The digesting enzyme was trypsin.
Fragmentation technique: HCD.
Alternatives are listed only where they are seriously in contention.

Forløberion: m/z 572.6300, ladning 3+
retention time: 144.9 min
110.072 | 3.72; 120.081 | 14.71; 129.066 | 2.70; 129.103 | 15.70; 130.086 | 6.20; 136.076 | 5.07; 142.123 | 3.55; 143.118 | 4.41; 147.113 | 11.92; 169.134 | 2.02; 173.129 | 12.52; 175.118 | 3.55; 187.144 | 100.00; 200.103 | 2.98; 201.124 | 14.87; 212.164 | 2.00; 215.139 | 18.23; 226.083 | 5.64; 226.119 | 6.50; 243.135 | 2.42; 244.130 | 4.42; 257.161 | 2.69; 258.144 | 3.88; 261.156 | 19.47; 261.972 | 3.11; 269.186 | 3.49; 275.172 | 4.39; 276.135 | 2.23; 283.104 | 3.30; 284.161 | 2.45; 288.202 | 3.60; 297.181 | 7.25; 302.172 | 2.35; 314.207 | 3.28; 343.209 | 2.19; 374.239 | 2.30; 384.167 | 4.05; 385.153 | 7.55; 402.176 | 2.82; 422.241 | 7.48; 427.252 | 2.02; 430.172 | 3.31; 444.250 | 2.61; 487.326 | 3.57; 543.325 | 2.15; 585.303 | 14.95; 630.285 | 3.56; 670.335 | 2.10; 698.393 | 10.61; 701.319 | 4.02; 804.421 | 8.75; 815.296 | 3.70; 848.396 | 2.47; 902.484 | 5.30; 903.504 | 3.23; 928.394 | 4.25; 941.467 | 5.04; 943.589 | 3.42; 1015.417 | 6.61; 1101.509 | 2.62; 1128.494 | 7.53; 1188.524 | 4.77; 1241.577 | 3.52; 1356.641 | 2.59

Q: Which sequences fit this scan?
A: TISLLSC[Carbamidomethyl]HSDDLINK (prob. 90%)

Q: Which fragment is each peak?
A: 110.072 [imm H], 129.103 [y_1-H2O+], 130.086 [y_1-NH3+], 147.113 [y_1+], 173.129 [int. IS-CO], 187.144 [a_2+], 201.124 [int. IS], 215.139 [b_2+], 244.130 [y_2-NH3+], 261.156 [y_2+], 284.161 [b_3-H2O+], 302.172 [b_3+], 314.207 [int. ISL], 374.239 [y_3+], 487.326 [y_4+], 804.421 [y_7+], 941.467 [y_8+], 1101.509 [y_9+], 1188.524 [y_10+]

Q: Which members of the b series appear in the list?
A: b2 and b3.

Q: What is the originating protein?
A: Abnormal spindle-like microcephaly-associated protein (ASPM, Q8IZT6), residues 1082 to 1096.